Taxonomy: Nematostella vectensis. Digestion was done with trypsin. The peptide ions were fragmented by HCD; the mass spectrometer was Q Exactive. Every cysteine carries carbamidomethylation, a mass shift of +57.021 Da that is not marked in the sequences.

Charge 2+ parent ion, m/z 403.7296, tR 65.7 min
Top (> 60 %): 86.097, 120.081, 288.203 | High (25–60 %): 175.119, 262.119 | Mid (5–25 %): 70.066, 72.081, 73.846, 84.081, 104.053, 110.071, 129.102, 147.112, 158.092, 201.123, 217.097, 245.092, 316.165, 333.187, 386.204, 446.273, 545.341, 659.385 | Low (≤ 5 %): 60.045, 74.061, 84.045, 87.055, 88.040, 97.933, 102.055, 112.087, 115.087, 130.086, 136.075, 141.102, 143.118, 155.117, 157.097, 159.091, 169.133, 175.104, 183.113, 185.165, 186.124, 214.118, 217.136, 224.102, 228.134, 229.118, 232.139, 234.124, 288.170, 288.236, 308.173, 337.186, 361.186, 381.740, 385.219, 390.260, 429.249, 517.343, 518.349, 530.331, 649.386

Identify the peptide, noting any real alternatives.
FNVLTGR
ID confidence: confident
Alternatives: none

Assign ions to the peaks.
m/z 175.119: y1
m/z 232.139: y2
m/z 333.187: y3
m/z 446.273: y4
m/z 545.341: y5
m/z 659.385: y6
m/z 262.119: b2
m/z 361.186: b3
m/z 158.092: y1-NH3
m/z 316.165: y3-NH3
m/z 429.249: y4-NH3
m/z 245.092: b2-NH3
m/z 234.124: a2
m/z 186.124: int. NV-CO
m/z 214.118: int. NV
m/z 72.081: imm(V)
m/z 74.061: imm(T)
m/z 86.097: imm(L/I)
m/z 87.055: imm(N)
m/z 112.087: imm(R-NH3)
m/z 120.081: imm(F)

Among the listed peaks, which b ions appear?
b2 and b3.

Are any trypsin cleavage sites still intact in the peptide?
None were missed.

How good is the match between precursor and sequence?
Theoretical m/z = 403.7296, thus error = 0.0 ppm.

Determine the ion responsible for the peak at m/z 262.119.
m/z 262.119 is labelled b2, which refers to the first 2 residues (FN), charge 1+.